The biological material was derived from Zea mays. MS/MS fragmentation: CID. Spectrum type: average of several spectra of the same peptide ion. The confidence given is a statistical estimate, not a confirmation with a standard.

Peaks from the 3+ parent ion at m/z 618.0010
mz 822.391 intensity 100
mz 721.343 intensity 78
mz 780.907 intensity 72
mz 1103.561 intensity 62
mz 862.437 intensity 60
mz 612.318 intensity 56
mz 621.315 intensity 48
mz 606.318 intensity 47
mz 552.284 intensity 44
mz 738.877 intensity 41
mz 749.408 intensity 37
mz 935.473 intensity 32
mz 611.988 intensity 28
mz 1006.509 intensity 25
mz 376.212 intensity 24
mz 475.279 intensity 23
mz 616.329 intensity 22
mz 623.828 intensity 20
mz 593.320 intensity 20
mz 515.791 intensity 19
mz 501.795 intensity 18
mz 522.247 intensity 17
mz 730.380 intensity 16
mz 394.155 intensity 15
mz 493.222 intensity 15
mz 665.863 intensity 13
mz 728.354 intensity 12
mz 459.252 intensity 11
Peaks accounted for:
m/z 376.212: y4
m/z 475.279: y5 +V
m/z 606.318: y6 +M
m/z 721.343: y7 +N[+0.9840]
m/z 822.391: y8 +T
m/z 935.473: y9 +L
m/z 1006.509: y10 +A
m/z 1103.561: y11 +P
m/z 552.284: y11(2+)
m/z 616.329: y12(2+) +K
m/z 665.863: y13(2+) +V
m/z 730.380: y14(2+) +E
m/z 780.907: y15(2+) +T
m/z 862.437: y16(2+) +Y
m/z 522.247: b4
m/z 621.315: b5 +V
m/z 749.408: b6 +K
m/z 459.252: b8(2+) +PA
m/z 515.791: b9(2+) +L
m/z 623.828: b11(2+) +TN[+0.9840]
m/z 738.877: b13(2+) +MV
m/z 593.320: a5
m/z 611.988: precursor-H2O(3+)
m/z 612.318: precursor-NH3(3+)
m/z 394.155: internal-YTE
m/z 493.222: internal-YTEV
Putative peptide: KYTEVKPALTN[+0.9840]MVSAAK (confidence 99%)
Chemical formula: C82H138N20O26S
Order not shown by the fragments: S14-K17